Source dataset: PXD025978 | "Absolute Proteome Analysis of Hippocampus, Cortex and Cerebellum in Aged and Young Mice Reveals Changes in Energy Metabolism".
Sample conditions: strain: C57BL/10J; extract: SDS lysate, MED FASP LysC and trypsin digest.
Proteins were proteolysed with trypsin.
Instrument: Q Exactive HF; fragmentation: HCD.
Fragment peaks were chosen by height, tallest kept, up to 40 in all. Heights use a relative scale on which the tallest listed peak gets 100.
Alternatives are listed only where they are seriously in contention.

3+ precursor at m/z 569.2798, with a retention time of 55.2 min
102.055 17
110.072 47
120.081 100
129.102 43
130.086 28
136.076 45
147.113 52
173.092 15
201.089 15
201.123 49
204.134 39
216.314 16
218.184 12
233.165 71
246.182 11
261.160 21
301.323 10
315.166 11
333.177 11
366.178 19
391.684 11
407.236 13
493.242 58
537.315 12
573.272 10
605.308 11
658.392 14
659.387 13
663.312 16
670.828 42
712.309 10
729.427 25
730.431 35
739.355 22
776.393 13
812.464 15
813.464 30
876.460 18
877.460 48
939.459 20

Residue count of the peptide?
It contains 14 residues.

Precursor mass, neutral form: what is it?
(m/z − 1.00728) × 3 = 1704.818 Da.

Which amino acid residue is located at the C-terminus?
Lysine, i.e. K.

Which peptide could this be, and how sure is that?
* DLHMERVISYEEGK, high, 99%

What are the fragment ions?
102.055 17 immonium E
110.072 47 immonium H
120.081 100 unassigned
129.102 43 y1-H2O
130.086 28 y1-NH3
136.076 45 immonium Y
147.113 52 y1
173.092 15 unassigned
201.089 15 unassigned
201.123 49 a2
204.134 39 y2
216.314 16 unassigned
218.184 12 unassigned
233.165 71 unassigned
246.182 11 unassigned
261.160 21 unassigned
301.323 10 unassigned
315.166 11 y3-H2O
333.177 11 y3
366.178 19 b3
391.684 11 b6++
407.236 13 unassigned
493.242 58 y12+++
537.315 12 unassigned
573.272 10 unassigned
605.308 11 y10++
658.392 14 unassigned
659.387 13 unassigned
663.312 16 unassigned
670.828 42 y11++
712.309 10 y6
729.427 25 unassigned
730.431 35 unassigned
739.355 22 y12++
776.393 13 unassigned
812.464 15 unassigned
813.464 30 unassigned
876.460 18 unassigned
877.460 48 unassigned
939.459 20 unassigned